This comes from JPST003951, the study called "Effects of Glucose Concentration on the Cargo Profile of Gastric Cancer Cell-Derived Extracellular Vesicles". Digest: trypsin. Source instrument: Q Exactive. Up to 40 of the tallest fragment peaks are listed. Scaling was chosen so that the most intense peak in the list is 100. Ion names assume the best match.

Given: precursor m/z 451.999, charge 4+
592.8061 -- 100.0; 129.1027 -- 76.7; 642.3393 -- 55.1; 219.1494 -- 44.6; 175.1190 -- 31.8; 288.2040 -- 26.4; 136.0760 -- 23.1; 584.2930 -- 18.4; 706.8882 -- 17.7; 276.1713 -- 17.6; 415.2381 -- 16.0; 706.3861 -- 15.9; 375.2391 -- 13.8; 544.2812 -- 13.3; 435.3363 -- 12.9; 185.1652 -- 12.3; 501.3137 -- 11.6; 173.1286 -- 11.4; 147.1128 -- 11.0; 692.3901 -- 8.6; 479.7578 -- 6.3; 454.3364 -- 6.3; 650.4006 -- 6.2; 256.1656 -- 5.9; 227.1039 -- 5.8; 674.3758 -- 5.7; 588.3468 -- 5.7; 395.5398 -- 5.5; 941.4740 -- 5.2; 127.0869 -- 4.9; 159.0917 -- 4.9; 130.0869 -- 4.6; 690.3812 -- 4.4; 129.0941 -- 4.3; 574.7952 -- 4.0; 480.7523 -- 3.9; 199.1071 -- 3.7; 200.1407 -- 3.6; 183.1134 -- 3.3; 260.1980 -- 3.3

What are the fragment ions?
y9^2+ 592.8061, y10^2+ 642.3393, a2 219.1494, y1 175.1190, y9-17^2+ 584.2930, y11^2+ 13C 706.8882, internal FK 276.1713, y6^2+ 415.2381, y11^2+ 706.3861, internal VFK 375.2391, y8^2+ 544.2812, y7^2+ 479.7578, internal PE 227.1039, y9^3+ 395.5398, y7-17 941.4740, internal PE-28 199.1071

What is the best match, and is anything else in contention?
FVFKVPEEERLQQR
Match probability: 0.99

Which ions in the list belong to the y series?
y1, y6, y7, y8, y9, y10 and y11.

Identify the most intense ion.
What appears at m/z 592.8061 is y9^2+, namely the last 9 residues (PEEERLQQR), charge 2+.

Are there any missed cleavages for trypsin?
Missed after K4 and R10; count 2.

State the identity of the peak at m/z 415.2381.
The ion observed at m/z 415.2381 is y6^2+. It represents the last 6 residues (ERLQQR), charge 2+.